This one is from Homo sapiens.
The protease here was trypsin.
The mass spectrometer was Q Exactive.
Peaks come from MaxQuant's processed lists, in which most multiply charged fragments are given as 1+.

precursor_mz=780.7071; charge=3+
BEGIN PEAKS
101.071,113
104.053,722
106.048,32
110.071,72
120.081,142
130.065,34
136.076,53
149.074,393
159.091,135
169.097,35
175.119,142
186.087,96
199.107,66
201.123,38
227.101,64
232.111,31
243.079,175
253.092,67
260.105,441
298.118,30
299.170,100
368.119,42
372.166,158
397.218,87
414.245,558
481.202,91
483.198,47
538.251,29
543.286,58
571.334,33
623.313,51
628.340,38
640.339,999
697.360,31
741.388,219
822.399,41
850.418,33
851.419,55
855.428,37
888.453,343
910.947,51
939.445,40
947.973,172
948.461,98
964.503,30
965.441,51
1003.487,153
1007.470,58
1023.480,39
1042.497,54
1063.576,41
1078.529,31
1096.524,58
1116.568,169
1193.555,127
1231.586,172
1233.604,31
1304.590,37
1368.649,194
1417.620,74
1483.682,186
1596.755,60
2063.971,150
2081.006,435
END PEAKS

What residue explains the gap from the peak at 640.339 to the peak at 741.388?
The observed gap, 101.049, agrees with the residue mass of threonine (T), 101.048.

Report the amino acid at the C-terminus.
Arginine, i.e. R.

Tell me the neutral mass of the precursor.
Taking the proton mass 1.00728 off the m/z and then multiplying by 3 gives 2339.099 Da.

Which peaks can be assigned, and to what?
y1+ = 175.119, y4+ = 414.245, y5+ = 543.286, y6+ = 640.339, y7+ = 741.388, y8+ = 888.453, y9+ = 1003.487, y10+ = 1116.568, y11+ = 1231.586, y12+ = 1368.649, y13+ = 1483.682, y14+ = 1596.755, y15++ = 855.428, y17++ = 947.973, y18+ = 2081.006, b2+ = 260.105, y4-NH3+ = 397.218, y6-NH3+ = 623.313, y16-NH3++ = 910.947, y17-NH3++ = 939.445, y18-NH3+ = 2063.971, y19-NH3++ = 1096.524, b2-NH3+ = 243.079, a2+ = 232.111, internal-PA = 169.097, internal-GQ = 186.087, internal-TP = 199.107, internal-PE = 227.101, internal-DH = 253.092, internal-GQL = 299.170, internal-DHD = 368.119, internal-QWG = 372.166, internal-LDHD = 481.202, immonium Q = 101.071, immonium M = 104.053, immonium H = 110.071, immonium F = 120.081, immonium W = 159.091

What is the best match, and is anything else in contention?
MQWGQLLDHDLDFTPEPAAR, probability 0.99

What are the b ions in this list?
b2.

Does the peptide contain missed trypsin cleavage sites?
No.

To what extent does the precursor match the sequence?
Taking 780.7074 as the calculated m/z, the error equals -0.4 ppm.